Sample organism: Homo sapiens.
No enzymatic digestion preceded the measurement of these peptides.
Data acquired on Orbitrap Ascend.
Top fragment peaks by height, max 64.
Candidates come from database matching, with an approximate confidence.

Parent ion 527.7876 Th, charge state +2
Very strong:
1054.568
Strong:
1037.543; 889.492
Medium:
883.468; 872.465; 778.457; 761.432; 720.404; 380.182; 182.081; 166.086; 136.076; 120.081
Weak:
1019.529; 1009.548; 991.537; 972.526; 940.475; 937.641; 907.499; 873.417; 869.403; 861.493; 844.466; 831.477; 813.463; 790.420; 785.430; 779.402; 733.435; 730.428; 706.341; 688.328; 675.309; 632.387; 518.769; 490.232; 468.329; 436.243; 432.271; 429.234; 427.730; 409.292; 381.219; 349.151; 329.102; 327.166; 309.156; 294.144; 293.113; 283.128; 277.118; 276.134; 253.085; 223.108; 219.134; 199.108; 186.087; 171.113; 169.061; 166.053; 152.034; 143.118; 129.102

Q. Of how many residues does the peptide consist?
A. Peptide length = 8 residues.

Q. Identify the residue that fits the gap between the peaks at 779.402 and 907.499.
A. Measured gap 128.097 versus residue mass 128.095: a match to lysine (K).

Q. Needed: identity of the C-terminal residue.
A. Phenylalanine (F).

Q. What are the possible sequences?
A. FKRISEQF [near certain]

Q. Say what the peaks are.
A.
y1 166.086
y2 294.144
y6 779.402
y7 907.499
b3 432.271
b5 632.387
b6 761.432
b6^2+ 381.219
b7 889.492
y2-H2O 276.134
y2-NH3 277.118
b7-NH3 872.465
b7-H2O^2+ 436.243
a6 733.435
a7 861.493
p 1054.568
immonium F 120.081
Further peaks fit a co-eluting peptide: GQYPTQPTY, charge 2, m/z 527.75; its peaks: y1 182.081, b2 186.087, y2 283.128, b3 349.151, y3 380.182, b6 675.309, y6 706.341, y7 869.403